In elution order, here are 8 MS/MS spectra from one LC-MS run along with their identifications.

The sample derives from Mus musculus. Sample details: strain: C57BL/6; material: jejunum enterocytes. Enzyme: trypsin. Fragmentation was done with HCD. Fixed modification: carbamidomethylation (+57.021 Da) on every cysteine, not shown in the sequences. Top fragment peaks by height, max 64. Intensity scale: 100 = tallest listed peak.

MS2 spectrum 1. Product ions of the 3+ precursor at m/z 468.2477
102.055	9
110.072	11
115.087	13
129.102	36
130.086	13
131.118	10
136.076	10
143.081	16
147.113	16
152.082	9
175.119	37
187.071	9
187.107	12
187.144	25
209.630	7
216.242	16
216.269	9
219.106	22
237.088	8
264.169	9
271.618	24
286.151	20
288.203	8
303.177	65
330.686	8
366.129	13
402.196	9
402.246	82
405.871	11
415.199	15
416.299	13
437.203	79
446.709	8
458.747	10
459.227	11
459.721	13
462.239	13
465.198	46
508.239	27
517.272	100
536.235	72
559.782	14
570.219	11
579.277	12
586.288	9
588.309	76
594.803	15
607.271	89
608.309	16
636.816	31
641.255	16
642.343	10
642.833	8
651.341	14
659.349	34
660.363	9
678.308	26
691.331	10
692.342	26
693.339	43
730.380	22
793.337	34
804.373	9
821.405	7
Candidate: TLREQDDELRK, high
Backbone bonds with an ion: 5 of 10 | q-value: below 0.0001 | Protein match: Plakophilin-3 (Pkp3, Q9QY23) | Organism: Mus musculus
Peak assignments: 147.113 [y1] | 416.299 [y3] | 660.363 [y5] | 330.686 [y5 2+] | 594.803 [y9 2+] | 651.341 [y10 2+] | 129.102 [y1-H2O] | 130.086 [y1-NH3] | 264.169 [y4-H2O 2+] | 508.239 [y8-NH3 2+] | 586.288 [y9-NH3 2+] | 642.343 [y10-H2O 2+] | 642.833 [y10-NH3 2+] | 187.144 [a2] | 462.239 [p-H2O 3+] | 102.055 [immonium E]

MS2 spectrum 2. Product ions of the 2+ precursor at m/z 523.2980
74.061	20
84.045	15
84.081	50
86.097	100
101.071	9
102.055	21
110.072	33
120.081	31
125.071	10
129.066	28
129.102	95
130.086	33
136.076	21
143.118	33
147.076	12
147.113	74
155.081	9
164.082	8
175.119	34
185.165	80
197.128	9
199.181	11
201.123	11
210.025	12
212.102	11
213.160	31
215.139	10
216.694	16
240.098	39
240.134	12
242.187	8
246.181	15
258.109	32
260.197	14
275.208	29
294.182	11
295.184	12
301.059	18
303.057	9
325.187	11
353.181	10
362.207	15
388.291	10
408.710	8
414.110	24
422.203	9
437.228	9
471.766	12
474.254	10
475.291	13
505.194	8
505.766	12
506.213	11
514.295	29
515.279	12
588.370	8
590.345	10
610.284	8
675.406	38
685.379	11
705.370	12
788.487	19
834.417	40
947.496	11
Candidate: EQISLAEKK, very high
Backbone bonds with an ion: 6 of 8 | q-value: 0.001
Peak assignments: 147.113 [y1] | 275.208 [y2] | 475.291 [y4] | 588.370 [y5] | 675.406 [y6] | 788.487 [y7] | 258.109 [b2] | 129.102 [y1-H2O] | 130.086 [y1-NH3] | 240.098 [b2-H2O] | 353.181 [b3-H2O] | 102.055 [a1] | 514.295 [p-H2O 2+] | 84.045 [immonium E-H2O] | 84.081 [immonium K-NH3] | 86.097 [immonium L/I] | 101.071 [immonium Q]

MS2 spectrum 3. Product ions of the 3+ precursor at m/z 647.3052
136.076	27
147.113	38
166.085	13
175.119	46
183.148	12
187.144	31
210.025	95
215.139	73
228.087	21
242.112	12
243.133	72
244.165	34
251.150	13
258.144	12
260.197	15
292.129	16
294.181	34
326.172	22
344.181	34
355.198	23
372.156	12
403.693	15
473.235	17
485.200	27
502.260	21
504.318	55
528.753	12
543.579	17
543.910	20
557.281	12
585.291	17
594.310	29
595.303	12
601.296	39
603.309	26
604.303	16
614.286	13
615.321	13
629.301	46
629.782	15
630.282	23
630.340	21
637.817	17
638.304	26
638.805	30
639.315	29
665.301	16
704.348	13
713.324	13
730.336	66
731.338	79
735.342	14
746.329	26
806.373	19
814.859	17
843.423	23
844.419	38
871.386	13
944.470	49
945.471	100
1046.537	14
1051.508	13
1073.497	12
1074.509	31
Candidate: TPLHYAAANCHFHCIK, high
Backbone bonds with an ion: 7 of 15 | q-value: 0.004 | Protein match: Serine/threonine-protein phosphatase 6 regulatory ankyrin repeat subunit B (Ankrd44, B2RXR6) | Organism: Mus musculus
Peak assignments: 147.113 [y1] | 260.197 [y2] | 557.281 [y4] | 704.348 [y5] | 746.329 [y12 2+] | 814.859 [y13 2+] | 543.579 [y13 3+] | 871.386 [y14 2+] | 294.181 [b3-H2O] | 594.310 [b5-H2O] | 136.076 [immonium Y] | 543.910 [y13 3+ iso1]

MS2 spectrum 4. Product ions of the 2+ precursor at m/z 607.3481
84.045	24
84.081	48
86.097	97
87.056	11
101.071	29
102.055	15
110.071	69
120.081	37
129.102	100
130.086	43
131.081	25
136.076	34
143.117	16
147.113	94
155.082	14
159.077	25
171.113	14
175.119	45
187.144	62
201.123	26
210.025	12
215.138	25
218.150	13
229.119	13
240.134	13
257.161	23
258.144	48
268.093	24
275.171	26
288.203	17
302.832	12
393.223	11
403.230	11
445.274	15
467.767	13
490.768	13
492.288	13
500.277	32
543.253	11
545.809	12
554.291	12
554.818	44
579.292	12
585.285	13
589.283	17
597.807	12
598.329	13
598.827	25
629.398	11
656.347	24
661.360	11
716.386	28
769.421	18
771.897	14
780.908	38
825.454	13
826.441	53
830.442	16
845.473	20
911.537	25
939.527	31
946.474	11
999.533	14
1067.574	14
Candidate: RAEGEIIGIQK, very high
Backbone bonds with an ion: 5 of 10 | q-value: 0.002 | Protein match: Transmembrane protein 45B (Tmem45b, Q8VCZ2) | Organism: Mus musculus
Peak assignments: 147.113 [y1] | 275.171 [y2] | 445.274 [y4] | 543.253 [b5] | 769.421 [b7] | 826.441 [b8] | 939.527 [b9] | 1067.574 [b10] | 129.102 [y1-H2O] | 130.086 [y1-NH3] | 257.161 [y2-H2O] | 258.144 [y2-NH3] | 598.827 [p-NH3 2+] | 84.045 [immonium E-H2O] | 84.081 [immonium K-NH3] | 86.097 [immonium L/I] | 101.071 [immonium Q] | 102.055 [immonium E]

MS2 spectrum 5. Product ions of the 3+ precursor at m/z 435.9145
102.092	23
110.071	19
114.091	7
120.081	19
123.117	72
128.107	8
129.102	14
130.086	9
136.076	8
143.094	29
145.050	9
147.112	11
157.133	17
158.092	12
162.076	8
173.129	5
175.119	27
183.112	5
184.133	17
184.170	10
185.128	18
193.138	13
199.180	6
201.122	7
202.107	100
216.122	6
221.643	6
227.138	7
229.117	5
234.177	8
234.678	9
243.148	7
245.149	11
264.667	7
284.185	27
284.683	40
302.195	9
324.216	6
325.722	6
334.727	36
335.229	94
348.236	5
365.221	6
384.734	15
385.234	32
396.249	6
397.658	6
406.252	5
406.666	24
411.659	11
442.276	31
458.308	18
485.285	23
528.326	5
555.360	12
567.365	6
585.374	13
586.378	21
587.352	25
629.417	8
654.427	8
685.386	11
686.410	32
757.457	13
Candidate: NASLEHVLPGLR, high
Backbone bonds with an ion: 5 of 11 | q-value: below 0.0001 | Protein match: Proteasome subunit beta type-10 (Psmb10, O35955) | Organism: Mus musculus
Peak assignments: 175.119 [y1] | 442.276 [y4] | 221.643 [y4 2+] | 555.360 [y5] | 654.427 [y6] | 396.249 [y7 2+] | 158.092 [a2] | 110.071 [immonium H]

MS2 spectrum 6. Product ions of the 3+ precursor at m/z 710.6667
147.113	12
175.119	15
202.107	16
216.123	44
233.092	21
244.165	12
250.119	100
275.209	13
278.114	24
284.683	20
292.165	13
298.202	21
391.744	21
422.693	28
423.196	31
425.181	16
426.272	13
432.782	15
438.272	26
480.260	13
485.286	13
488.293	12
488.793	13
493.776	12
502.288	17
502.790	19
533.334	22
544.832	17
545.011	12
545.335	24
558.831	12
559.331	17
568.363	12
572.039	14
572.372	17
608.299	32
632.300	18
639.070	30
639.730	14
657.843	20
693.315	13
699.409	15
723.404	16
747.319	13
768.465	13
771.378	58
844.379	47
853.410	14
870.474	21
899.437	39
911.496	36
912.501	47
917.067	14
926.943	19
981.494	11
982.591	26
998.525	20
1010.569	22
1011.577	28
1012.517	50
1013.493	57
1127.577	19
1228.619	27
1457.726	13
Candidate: NYFTM(+15.99)TQTEQFDAVYKK, very high
Backbone bonds with an ion: 11 of 16 | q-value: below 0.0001 | Protein match: Sulfotransferase 1B1 (Sult1b1, Q9QWG7) | Organism: Mus musculus
Peak assignments: 147.113 [y1] | 275.209 [y2] | 438.272 [y3] | 723.404 [y6] | 870.474 [y7] | 998.525 [y8] | 1127.577 [y9] | 1228.619 [y10] | 1457.726 [y12] | 853.410 [y14 2+] | 926.943 [y15 2+] | 278.114 [b2] | 425.181 [b3] | 250.119 [a2]

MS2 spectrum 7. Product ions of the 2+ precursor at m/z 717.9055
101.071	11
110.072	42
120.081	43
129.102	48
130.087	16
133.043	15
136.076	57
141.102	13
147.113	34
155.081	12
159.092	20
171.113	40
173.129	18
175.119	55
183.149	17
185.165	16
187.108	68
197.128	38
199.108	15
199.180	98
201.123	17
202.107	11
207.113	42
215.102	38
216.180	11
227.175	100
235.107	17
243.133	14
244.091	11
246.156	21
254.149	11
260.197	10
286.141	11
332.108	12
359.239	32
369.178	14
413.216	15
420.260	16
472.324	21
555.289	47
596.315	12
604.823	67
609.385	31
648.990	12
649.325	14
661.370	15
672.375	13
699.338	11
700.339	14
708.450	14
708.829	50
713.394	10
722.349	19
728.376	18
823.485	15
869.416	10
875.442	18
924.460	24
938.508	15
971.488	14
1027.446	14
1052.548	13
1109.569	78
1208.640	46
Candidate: LLVGNDDVHIIAR, very high
Backbone bonds with an ion: 12 of 12 | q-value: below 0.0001 | Protein match: E3 ubiquitin-protein ligase HUWE1 (Huwe1, Q7TMY8) | Organism: Mus musculus
Peak assignments: 175.119 [y1] | 246.156 [y2] | 359.239 [y3] | 472.324 [y4] | 609.385 [y5] | 708.450 [y6] | 823.485 [y7] | 938.508 [y8] | 1052.548 [y9] | 1109.569 [y10] | 555.289 [y10 2+] | 1208.640 [y11] | 604.823 [y11 2+] | 661.370 [y12 2+] | 227.175 [b2] | 596.315 [y11-NH3 2+] | 199.180 [a2] | 187.108 [internal DV-CO] | 215.102 [internal DV] | 110.072 [immonium H]

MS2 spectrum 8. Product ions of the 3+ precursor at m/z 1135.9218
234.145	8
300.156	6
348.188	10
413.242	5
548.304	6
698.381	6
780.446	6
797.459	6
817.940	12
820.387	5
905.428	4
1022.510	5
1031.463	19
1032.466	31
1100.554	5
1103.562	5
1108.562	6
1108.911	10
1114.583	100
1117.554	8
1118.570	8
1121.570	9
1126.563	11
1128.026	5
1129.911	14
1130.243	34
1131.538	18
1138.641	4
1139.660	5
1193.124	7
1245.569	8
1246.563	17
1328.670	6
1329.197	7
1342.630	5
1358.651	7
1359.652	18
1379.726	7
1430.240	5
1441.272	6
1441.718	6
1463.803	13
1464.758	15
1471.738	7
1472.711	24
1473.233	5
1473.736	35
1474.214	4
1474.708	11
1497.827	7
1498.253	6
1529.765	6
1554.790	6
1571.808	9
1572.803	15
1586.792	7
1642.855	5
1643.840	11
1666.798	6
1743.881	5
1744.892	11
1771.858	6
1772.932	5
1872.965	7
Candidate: GLEILTDM(+15.99)SRPVQLSDRETLLNSATTSLNSK, high
Backbone bonds with an ion: 9 of 30 | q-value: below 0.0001 | Protein match: T-complex protein 1 subunit delta (Cct4, P80315) | Organism: Mus musculus
Peak assignments: 234.145 [y2] | 348.188 [y3] | 548.304 [y5] | 1022.510 [y10] | 817.940 [y15 2+] | 300.156 [b3] | 413.242 [b4] | 1328.670 [b12] | 1771.858 [b16] | 1473.233 [b27 2+] | 1529.765 [b28 2+] | 1586.792 [b29 2+] | 1118.570 [y11-NH3] | 1464.758 [b27-NH3 2+] | 1114.583 [p-CH4SO 3+] | 1129.911 [p-H2O 3+] | 1130.243 [p-NH3 3+]
Likely interfering peptide: LVGQGATAVLLDVPDSEGEAQAK [z=2] - 698.381 [b8] | 1031.463 [y10] | 1138.641 [b12] | 1358.651 [y13]